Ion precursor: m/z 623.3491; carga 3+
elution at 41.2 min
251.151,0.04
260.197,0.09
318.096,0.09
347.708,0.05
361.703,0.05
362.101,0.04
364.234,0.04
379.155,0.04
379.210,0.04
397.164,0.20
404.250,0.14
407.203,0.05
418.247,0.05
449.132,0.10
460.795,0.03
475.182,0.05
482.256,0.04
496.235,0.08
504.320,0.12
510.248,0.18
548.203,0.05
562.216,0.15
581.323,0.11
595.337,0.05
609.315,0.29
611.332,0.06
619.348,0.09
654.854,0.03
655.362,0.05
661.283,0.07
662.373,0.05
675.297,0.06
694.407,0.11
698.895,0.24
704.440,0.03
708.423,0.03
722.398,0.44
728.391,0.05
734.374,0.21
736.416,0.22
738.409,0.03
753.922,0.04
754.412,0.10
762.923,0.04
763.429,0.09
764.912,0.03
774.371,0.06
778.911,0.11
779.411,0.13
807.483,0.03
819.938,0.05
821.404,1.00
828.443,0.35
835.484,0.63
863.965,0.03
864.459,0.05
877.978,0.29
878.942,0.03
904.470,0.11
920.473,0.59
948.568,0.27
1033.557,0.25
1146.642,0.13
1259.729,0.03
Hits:
1. IVMQHLLIVSDDMIIK [very high, 99%]
Molecular formula: C84H146N20O23S2; Calculated mass: 1867.0311 Da; Error: -3.0 ppm; Share of listed intensity explained: 76%; Cleavages seen: 13 of 15; Observed mass: 1867.025 Da; Order taken from the database: M13-I14, I15-K16
Identified fragments: internal HL at 251.151, y2+ at 260.197, b6++ at 361.703, internal DDM at 362.101, internal HLL at 364.234, internal QHL at 379.210, internal MQH at 397.164, b7++ at 418.247, internal SDDM at 449.132, internal DDMI at 475.182, internal VMQH at 496.235, y4+ at 504.320, internal MQHL at 510.248, a5+ at 581.323, b5+ at 609.315, y5+ at 619.348, a6+ at 694.407, y12++ at 698.895, b6+ at 722.398, y6+ at 734.374, y13-H2O++ at 753.922, y13-NH3++ at 754.412, y13++ at 762.923, a7+ at 807.483, y14-NH3++ at 819.938, y7+ at 821.404, y14++ at 828.443, b7+ at 835.484, y15++ at 877.978, y8+ at 920.473, b8+ at 948.568, y9+ at 1033.557, y10+ at 1146.642, y11+ at 1259.729

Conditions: Derived from Flavobacterium sp. F52. The sample: material: whole cells; medium: minimal A medium with glucose. The digest was prepared with trypsin. Instrument of acquisition: Orbitrap Fusion.